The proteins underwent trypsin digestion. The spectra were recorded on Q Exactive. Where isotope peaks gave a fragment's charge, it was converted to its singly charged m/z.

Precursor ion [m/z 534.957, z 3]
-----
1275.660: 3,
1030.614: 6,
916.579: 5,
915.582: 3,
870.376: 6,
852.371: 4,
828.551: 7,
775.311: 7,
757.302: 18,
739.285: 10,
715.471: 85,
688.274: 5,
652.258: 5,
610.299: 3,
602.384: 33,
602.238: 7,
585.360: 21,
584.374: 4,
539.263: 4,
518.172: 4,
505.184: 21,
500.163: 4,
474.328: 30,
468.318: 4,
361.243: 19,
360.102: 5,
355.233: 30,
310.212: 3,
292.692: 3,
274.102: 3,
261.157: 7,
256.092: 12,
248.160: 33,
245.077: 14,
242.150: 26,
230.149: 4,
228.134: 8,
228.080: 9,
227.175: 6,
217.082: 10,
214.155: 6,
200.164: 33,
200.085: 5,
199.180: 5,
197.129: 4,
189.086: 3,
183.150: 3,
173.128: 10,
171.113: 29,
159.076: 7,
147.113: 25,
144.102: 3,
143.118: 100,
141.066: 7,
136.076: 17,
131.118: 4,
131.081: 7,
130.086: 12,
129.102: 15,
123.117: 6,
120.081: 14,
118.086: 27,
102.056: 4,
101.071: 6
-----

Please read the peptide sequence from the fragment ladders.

The neutral mass calculated from the precursor m/z 534.957 and charge 3+ is 1601.849 Da.

y ions in order from the C-terminus, measured from water plus a proton (19.018):
y1 147.113: +128.095 = K
y2 248.160: +101.047 = T
y3 361.243: +113.083 = L/I
y4 474.328: +113.085 = L/I
y5 602.384: +128.056 = Q
y6 715.471: +113.087 = L/I
y7 828.551: +113.080 = L/I
y8 915.582: +87.031 = S
y9 1030.614: +115.032 = D
What is left from the last y ion to MH+: 572.24 = an unresolved gap

Stepping through the b ions from the N-terminus, beginning from a proton (1.007):
b2 171.113: +170.106 = tentatively A + V, or G + L/I, order unknown
b3 228.134: +57.021 = G
b ion 688.274: +460.140 = an unresolved gap
b ion 775.311: +87.037 = S

From b 228.134, y 1030.614 and the neutral mass: 345.12 = an unresolved gap

Sequence with mass gaps: [170.106]G[345.12]DSLLQLLTK. Each L may be isoleucine.

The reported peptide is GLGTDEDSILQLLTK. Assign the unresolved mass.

- GL: calculated 170.106, observed 170.106
- TDE: calculated 345.117, observed 345.12
The peptide's calculated mass is 1601.851 Da.

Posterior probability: 99%
Fragment ions: immonium Q 101.071 | immonium E 102.056 | y1-H2O 129.102 | y1-NH3 130.086 | int. GT-CO 131.081 | int. GT-H2O 141.066 | a2 143.118 | y1 147.113 | int. GT 159.076 | b2 171.113 | int. TD-CO 189.086 | int. IL-CO 199.180 | int. LQ-CO 214.155 | int. TD 217.082 | int. IL 227.175 | b3 228.134 | y2-H2O 230.149 | int. LQ 242.150 | int. DE 245.077 | y2 248.160 | int. GTD-H2O 256.092 | int. GTD 274.102 | y5-H2O++ 292.692 | int. ILQ 355.233 | int. DED 360.102 | y3 361.243 | int. ILQL 468.318 | y4 474.328 | y5-H2O 584.374 | y5-NH3 585.360 | y5 602.384 | b7 688.274 | y6 715.471 | b8-H2O 757.302 | b8 775.311 | y7 828.551 | b9-H2O 870.376 | y8 915.582 | y9 1030.614